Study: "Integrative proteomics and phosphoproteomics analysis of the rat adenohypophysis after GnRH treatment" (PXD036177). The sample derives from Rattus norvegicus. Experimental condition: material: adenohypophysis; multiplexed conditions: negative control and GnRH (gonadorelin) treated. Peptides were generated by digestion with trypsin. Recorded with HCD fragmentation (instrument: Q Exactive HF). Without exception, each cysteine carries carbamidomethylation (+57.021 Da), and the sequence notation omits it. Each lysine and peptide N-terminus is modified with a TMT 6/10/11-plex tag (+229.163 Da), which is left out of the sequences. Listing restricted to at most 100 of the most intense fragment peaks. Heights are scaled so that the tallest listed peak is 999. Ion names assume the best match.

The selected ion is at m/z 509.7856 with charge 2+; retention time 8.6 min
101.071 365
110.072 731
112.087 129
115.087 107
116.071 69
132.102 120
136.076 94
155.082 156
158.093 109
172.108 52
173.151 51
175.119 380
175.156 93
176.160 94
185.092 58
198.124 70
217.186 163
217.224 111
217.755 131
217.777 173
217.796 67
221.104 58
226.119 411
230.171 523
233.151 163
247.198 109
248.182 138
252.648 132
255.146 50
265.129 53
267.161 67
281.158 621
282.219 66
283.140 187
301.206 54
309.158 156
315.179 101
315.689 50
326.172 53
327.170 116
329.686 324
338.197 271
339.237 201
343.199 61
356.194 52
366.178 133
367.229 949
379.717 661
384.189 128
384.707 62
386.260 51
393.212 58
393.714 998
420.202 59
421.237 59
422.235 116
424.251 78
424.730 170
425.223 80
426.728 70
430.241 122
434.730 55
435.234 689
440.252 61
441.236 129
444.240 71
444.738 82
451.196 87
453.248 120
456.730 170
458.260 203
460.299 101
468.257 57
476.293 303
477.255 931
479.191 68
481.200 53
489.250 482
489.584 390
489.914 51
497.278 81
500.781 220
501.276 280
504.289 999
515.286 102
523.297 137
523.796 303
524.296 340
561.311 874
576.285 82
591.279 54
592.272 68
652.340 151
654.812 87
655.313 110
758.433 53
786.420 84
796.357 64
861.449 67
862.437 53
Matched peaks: 132.102 = y1, 233.151 = y2, 458.260 = y4, 515.286 = y5, 652.340 = y6, 367.229 = b1, 504.289 = b2, 561.311 = b3, 329.686 = b4++, 786.420 = b5, 393.714 = b5++, 444.240 = b6++, 343.199 = y3-H2O, 440.252 = y4-H2O, 441.236 = y4-NH3, 497.278 = y5-H2O, 384.707 = b5-H2O++, 435.234 = b6-H2O++, 339.237 = a1, 476.293 = a2, 500.781 = parent-H2O++, 501.276 = parent-NH3++, 155.082 = GP internal, 198.124 = PQ-CO internal, 226.119 = PQ internal, 283.140 = GPQ internal, 384.189 = GPQT internal, 420.202 = HGPQ internal, 101.071 = Q immonium, 110.072 = H immonium, 230.171 = tag ion
Possible identities: {"HHGPQTL": "probable"}
Mods: only the fixed ones | Mass error: +0.8 ppm | Bond coverage: 6 of 6 | Order not fixed by the main ion series: none